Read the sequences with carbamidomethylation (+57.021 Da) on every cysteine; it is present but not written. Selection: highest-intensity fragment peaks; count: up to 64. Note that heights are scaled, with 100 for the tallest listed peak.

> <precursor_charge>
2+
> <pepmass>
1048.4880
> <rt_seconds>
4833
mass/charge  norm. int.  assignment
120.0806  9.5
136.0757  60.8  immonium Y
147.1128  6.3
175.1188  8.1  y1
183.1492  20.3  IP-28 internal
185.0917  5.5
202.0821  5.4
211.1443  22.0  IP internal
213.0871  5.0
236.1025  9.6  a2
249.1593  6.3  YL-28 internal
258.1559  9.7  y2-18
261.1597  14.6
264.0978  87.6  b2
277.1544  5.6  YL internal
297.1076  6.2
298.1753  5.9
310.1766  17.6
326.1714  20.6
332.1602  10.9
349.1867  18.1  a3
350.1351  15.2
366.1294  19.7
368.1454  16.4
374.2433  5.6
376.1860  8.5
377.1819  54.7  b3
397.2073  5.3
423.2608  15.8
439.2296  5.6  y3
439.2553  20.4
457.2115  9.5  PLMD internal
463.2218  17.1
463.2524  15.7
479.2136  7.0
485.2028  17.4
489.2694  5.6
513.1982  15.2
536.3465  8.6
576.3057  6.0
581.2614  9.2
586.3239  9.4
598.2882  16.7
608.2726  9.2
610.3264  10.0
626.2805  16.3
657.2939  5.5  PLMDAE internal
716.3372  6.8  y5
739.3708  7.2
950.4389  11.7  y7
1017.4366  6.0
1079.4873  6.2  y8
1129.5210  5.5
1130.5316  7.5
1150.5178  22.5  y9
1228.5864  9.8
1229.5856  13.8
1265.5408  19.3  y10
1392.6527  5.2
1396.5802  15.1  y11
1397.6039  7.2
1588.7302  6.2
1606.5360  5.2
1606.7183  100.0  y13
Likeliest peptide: [+43.0058]-GYLIPLMDAEYANYYTR
Chance of being right: 90%
Next best: none close
Calculated mass: 2094.9721 Da; Precursor error: -5.1 ppm; Matched intensity: 53%; Bond coverage: 11 of 16; Source protein: Splicing factor 3B subunit 1 (SF3B1, O75533); Position in protein: 751-767; Species: Homo sapiens; Neutral mass: 2094.961 Da; Order not shown by the fragments: G1-Y2, P5-L6, Y11-A12, N13-Y14, Y15-T16

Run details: Sample: Homo sapiens. The sample: clinical group: histologically normal; time: adult; material: monocytes; extract: basic reversed-phase peptide fractionation; method: basic reversed-phase fractionation, LTQ Orbitrap Elite; fraction: 02. Fragmentation: HCD.